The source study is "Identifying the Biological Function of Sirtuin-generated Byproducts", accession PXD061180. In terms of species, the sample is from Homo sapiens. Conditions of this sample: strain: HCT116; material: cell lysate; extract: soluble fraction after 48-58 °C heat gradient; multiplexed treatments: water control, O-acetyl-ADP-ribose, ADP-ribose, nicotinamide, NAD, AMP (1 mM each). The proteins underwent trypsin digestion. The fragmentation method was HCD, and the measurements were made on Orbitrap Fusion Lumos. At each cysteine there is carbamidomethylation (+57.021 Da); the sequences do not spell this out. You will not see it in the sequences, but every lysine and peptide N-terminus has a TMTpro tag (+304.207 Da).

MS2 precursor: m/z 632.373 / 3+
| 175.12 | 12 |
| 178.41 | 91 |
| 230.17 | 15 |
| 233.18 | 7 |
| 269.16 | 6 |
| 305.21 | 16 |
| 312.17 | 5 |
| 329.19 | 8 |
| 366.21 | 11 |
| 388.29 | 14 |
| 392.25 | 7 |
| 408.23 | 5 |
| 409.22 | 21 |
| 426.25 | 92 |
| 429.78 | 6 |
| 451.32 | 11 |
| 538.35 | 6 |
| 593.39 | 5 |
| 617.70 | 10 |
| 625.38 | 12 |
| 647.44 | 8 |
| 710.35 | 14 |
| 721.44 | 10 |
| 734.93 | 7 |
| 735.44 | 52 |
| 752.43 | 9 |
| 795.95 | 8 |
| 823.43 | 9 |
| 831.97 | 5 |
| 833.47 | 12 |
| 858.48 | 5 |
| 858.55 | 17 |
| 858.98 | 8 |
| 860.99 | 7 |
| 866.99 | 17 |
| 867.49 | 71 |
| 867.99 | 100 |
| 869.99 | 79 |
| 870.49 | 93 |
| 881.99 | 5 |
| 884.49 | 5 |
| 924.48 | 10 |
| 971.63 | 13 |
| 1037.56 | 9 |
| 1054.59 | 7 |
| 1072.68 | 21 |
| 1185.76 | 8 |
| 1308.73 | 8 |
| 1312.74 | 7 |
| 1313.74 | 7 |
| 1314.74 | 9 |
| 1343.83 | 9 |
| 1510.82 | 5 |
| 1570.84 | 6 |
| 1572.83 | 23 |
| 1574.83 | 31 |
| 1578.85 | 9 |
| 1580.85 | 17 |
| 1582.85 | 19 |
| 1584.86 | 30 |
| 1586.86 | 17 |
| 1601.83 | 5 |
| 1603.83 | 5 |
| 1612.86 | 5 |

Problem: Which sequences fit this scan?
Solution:
1. SCGTLTLKPPGR - very high

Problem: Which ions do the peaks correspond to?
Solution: 175.12 -> y1, 305.21 -> whole tag, 312.17 -> y3-NH3, 329.19 -> y3, 392.25 -> b1, 408.23 -> y4-H2O, 409.22 -> y4-NH3, 426.25 -> y4, 429.78 -> y5 2+, 593.39 -> y8 2+, 647.44 -> int(TLK), 710.35 -> b4, 735.44 -> b8 2+, 752.43 -> y11 2+, 823.43 -> b5, 858.55 -> y5, 924.48 -> b6, 971.63 -> y6, 1037.56 -> b7, 1072.68 -> y7, 1185.76 -> y8, 1343.83 -> y10

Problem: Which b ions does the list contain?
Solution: b1, b4, b5, b6, b7 and b8.